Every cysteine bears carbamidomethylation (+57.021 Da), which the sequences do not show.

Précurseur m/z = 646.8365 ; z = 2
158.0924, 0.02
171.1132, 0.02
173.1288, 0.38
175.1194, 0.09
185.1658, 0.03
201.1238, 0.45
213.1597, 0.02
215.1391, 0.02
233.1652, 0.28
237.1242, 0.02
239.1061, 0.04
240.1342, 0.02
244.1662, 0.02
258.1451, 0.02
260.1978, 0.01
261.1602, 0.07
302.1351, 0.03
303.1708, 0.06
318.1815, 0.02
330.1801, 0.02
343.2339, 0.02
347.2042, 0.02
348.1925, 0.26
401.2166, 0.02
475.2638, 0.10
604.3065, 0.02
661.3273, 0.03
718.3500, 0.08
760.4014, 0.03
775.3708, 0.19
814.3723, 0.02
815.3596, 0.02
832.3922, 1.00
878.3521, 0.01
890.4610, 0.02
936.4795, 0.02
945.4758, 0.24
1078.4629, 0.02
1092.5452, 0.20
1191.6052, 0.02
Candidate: TVFIGGGGEGATAR
Match probability: 99%
Competing matches: none
Modified residues: none; Elemental formula: C55H89N17O19; Calculated mass: 1291.6521 Da; Matched intensity: 89%; Bonds covered: 11 of 13; Neutral mass: 1291.658 Da
Interpreted peaks: 175.1194 is y1, 347.2042 is y3, 475.2638 is y5, 604.3065 is y6, 661.3273 is y7, 718.3500 is y8, 775.3708 is y9, 832.3922 is y10, 945.4758 is y11, 1092.5452 is y12, 1191.6052 is y13, 201.1238 is b2, 348.1925 is b3, 158.0924 is y1-NH3, 401.2166 is y4-NH3, 815.3596 is y10-NH3, 330.1801 is b3-H2O, 173.1288 is a2, 171.1132 is int IG, 233.1652 is int FI-CO, 261.1602 is int FI, 318.1815 is int FIG

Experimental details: The protein sample was treated with trypsin for digestion. The mass spectrometer used for acquisition was Q Exactive.